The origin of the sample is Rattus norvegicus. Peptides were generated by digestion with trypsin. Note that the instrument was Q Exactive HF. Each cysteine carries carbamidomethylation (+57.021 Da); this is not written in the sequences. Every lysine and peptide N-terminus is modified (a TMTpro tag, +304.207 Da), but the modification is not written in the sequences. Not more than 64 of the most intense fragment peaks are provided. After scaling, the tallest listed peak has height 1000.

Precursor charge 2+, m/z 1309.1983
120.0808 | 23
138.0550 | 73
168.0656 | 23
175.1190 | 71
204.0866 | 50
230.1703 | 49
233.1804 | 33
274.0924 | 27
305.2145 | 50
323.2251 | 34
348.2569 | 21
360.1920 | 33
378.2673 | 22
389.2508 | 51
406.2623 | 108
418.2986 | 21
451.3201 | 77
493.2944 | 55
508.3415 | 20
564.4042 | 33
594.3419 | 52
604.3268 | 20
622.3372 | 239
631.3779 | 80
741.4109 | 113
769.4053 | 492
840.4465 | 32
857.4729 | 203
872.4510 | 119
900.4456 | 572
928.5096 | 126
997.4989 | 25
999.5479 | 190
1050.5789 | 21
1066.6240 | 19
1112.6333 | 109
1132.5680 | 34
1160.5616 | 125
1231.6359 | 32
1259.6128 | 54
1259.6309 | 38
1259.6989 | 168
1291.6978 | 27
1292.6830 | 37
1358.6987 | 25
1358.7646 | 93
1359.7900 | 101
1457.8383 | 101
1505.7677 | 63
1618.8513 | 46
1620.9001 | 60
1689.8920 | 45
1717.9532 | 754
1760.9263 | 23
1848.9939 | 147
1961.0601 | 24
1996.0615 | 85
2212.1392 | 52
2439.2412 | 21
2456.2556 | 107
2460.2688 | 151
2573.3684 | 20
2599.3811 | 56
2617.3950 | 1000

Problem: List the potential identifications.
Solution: TSEFMPYVVFIAAPELETLR (prob. 0.99)

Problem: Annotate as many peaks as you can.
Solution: 2617.3950 precursor; 1717.9532 y15; 900.4456 b5; 769.4053 b4; 622.3372 b3; 857.4729 y7; 999.5479 y9; 1259.6989 y11; 1848.9939 y16; 928.5096 y8; 1160.5616 b7; 872.4510 a5; 741.4109 a4; 1112.6333 y10; 406.2623 b1; 1457.8383 y13; 1358.7646 y12; 1996.0615 y17; 631.3779 y5; 175.1190 y1; 1505.7677 b10; 1620.9001 y14; 493.2944 b2; 594.3419 a3; 2212.1392 y19; 389.2508 y3; 305.2145 intact tag; 1618.8513 b11; 1689.8920 b12; 1259.6309 b8; 1132.5680 a7; 360.1920 internal PYV; 840.4465 y7-NH3; 1231.6359 a8; 997.4989 b6; 1358.6987 b9; 120.0808 F immonium; 1760.9263 b13; 378.2673 a1; 604.3268 b3-H2O

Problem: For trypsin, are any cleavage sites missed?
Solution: None present.

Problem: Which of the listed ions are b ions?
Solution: b1, b2, b3, b4, b5, b6, b7, b8, b9, b10, b11, b12 and b13.

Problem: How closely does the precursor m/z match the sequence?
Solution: Calculation gives m/z 1309.1990, hence an error of -0.5 ppm.

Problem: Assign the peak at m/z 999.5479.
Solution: The ion at m/z 999.5479 is y9, corresponding to the last 9 residues (AAPELETLR), charge 1+.